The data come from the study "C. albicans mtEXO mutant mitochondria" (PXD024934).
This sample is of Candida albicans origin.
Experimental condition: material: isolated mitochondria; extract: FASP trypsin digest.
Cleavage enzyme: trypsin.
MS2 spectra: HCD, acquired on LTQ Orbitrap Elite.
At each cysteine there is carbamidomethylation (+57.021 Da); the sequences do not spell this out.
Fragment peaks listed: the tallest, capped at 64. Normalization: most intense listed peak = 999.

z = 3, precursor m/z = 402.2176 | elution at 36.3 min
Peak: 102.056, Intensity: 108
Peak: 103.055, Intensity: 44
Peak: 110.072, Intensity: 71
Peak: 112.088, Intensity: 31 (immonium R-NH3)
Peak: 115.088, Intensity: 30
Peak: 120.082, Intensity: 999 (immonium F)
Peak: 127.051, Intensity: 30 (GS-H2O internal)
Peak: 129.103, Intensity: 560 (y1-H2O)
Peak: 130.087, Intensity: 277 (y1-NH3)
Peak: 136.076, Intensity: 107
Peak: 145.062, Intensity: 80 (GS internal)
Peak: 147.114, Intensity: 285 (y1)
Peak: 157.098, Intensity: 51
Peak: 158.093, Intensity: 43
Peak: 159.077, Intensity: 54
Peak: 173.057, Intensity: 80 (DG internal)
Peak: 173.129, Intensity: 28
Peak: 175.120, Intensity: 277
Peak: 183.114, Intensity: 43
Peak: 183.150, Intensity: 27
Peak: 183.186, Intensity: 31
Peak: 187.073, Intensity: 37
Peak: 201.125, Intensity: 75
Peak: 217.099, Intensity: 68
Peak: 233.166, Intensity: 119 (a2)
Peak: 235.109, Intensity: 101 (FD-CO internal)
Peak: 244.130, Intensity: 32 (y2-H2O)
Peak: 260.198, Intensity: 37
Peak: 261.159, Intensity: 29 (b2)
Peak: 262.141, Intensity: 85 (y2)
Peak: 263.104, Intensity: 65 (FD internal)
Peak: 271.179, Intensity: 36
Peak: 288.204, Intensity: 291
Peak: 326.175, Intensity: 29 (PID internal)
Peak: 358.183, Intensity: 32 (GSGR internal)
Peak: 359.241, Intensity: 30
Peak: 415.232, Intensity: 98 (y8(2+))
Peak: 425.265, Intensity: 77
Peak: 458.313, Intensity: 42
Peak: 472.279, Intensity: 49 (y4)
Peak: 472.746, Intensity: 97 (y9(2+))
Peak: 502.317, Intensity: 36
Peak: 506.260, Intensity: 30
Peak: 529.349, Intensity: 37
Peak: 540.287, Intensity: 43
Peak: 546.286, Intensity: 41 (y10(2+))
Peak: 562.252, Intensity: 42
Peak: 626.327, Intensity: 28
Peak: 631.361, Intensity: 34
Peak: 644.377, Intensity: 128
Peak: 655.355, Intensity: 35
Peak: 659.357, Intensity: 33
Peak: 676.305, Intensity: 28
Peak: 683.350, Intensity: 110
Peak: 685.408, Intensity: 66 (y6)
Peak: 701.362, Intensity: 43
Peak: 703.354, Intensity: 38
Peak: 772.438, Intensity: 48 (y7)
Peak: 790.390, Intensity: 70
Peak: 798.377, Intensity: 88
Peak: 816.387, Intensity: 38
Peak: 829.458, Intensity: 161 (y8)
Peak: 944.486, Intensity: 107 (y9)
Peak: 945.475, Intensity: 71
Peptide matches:
1) IFDGSGRPIDK [confident, 99%]
PTMs: none; Formula: C53H85N15O17; Precursor error: +5.1 ppm; Share of listed intensity explained: 58%; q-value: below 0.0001; Protein's organism: Candida albicans; Precursor neutral mass: 1203.631 Da; Stretches of unproven order: G6-R7, P8-I9